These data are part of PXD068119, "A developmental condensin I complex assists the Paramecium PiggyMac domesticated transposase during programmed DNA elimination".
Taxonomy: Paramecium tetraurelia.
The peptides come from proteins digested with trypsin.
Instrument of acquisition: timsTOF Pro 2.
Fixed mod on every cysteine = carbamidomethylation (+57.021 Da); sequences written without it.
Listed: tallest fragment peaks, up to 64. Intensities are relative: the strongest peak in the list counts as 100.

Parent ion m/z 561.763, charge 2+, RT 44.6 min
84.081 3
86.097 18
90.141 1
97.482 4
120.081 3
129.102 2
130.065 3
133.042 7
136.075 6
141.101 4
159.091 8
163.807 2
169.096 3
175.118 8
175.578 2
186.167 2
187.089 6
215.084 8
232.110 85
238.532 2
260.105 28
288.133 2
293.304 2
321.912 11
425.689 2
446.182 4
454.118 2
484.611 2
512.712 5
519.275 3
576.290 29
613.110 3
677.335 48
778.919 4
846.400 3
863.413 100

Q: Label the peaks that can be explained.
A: 863.413 = y7, 232.110 = a2, 677.335 = y6, 576.290 = y5, 260.105 = b2, 86.097 = Imm-L/I, 175.118 = y1, 159.091 = Imm-W, 133.042 = a1, 446.182 = b3, 288.133 = WT internal

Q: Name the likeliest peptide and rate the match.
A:
#1 CVWTGLACR (99%)

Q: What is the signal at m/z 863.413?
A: That peak, m/z 863.413, is y7: the last 7 residues (WTGLACR), charge 1+.

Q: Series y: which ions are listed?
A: y1, y5, y6 and y7.

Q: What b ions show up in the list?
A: b2 and b3.

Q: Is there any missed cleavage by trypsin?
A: None present.